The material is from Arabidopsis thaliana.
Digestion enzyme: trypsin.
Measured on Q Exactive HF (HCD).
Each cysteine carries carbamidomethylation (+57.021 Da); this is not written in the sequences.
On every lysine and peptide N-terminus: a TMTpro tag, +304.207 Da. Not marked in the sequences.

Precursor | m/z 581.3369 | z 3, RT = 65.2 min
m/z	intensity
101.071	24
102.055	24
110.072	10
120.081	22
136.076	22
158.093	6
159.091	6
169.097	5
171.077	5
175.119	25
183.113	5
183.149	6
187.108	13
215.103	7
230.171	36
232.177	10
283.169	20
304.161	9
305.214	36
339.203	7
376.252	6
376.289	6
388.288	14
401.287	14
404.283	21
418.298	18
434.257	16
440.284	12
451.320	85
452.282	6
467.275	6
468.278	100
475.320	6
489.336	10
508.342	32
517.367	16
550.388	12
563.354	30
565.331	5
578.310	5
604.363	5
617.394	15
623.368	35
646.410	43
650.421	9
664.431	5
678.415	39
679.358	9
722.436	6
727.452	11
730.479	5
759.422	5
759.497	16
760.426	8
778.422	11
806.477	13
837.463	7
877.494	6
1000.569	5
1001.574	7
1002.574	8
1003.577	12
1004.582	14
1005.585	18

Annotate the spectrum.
{"451.320": "y(1)", "508.342": "y(2)", "623.368": "y(3)", "722.436": "y(4)", "837.463": "y(5)", "468.278": "b(1)", "565.331": "b(2)", "678.415": "b(3)", "806.477": "b(4)", "440.284": "a(1)", "650.421": "a(3)", "339.203": "internal PLQ", "101.071": "immonium Q", "136.076": "immonium Y", "305.214": "intact tag"}

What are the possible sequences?
1. YPLQVDVDGK (prob. 0.99)

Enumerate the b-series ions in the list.
b1, b2, b3 and b4.